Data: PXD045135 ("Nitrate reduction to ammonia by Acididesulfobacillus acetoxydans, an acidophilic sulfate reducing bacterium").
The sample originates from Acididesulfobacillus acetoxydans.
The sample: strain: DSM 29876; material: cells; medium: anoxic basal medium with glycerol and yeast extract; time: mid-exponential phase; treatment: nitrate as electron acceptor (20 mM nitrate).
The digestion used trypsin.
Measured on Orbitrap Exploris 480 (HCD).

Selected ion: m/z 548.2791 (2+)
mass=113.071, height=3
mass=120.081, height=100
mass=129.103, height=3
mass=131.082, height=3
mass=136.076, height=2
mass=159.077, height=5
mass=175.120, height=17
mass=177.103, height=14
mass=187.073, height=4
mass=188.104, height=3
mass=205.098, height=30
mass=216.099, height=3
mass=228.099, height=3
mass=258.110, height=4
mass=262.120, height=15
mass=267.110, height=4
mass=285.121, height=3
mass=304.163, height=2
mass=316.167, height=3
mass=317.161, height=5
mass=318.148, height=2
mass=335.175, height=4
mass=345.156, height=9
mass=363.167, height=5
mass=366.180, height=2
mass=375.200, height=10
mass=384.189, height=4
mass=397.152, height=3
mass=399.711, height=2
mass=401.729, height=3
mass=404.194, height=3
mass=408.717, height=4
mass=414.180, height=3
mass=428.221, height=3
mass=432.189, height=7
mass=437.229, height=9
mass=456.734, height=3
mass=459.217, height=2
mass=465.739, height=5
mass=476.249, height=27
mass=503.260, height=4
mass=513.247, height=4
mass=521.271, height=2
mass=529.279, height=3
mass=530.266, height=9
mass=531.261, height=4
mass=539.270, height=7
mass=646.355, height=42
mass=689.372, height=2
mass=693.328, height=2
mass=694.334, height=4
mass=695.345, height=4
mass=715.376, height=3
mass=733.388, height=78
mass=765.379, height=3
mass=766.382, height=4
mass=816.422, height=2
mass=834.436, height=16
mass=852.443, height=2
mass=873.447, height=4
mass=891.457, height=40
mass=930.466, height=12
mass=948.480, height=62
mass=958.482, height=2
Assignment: FGGTSVATAER
Conf.: 0.99
PTMs: none | Intensity explained: 84% | Bonds covered: 9 of 10 | Source protein: Aspartokinase (DEACI_0976, A0A8S0X0D5) | Neutral mass: 1094.544 Da | Residues whose order the peaks leave open: V6-A7
Explained peaks:
mass=113.071, height=3 [?]
mass=120.081, height=100 [imm. F]
mass=129.103, height=3 [?]
mass=131.082, height=3 [GT-CO internal]
mass=136.076, height=2 [?]
mass=159.077, height=5 [GT internal]
mass=175.120, height=17 [y1]
mass=177.103, height=14 [a2]
mass=187.073, height=4 [?]
mass=188.104, height=3 [?]
mass=205.098, height=30 [b2]
mass=216.099, height=3 [GGT internal]
mass=228.099, height=3 [?]
mass=258.110, height=4 [?]
mass=262.120, height=15 [b3]
mass=267.110, height=4 [?]
mass=285.121, height=3 [?]
mass=304.163, height=2 [y2]
mass=316.167, height=3 [?]
mass=317.161, height=5 [?]
mass=318.148, height=2 [?]
mass=335.175, height=4 [a4]
mass=345.156, height=9 [b4-H2O]
mass=363.167, height=5 [b4]
mass=366.180, height=2 [?]
mass=375.200, height=10 [y3]
mass=384.189, height=4 [?]
mass=397.152, height=3 [?]
mass=399.711, height=2 [?]
mass=401.729, height=3 [?]
mass=404.194, height=3 [?]
mass=408.717, height=4 [y8-H2O++]
mass=414.180, height=3 [?]
mass=428.221, height=3 [?]
mass=432.189, height=7 [b5-H2O]
mass=437.229, height=9 [y9-H2O++]
mass=456.734, height=3 [?]
mass=459.217, height=2 [y4-NH3]
mass=465.739, height=5 [y10-H2O++]
mass=476.249, height=27 [y4]
mass=503.260, height=4 [?]
mass=513.247, height=4 [?]
mass=521.271, height=2 [?]
mass=529.279, height=3 [y5-H2O]
mass=530.266, height=9 [?]
mass=531.261, height=4 [b6-H2O]
mass=539.270, height=7 [prec-H2O++]
mass=646.355, height=42 [y6]
mass=689.372, height=2 [?]
mass=693.328, height=2 [?]
mass=694.334, height=4 [?]
mass=695.345, height=4 [?]
mass=715.376, height=3 [y7-H2O]
mass=733.388, height=78 [y7]
mass=765.379, height=3 [?]
mass=766.382, height=4 [?]
mass=816.422, height=2 [y8-H2O]
mass=834.436, height=16 [y8]
mass=852.443, height=2 [?]
mass=873.447, height=4 [y9-H2O]
mass=891.457, height=40 [y9]
mass=930.466, height=12 [y10-H2O]
mass=948.480, height=62 [y10]
mass=958.482, height=2 [?]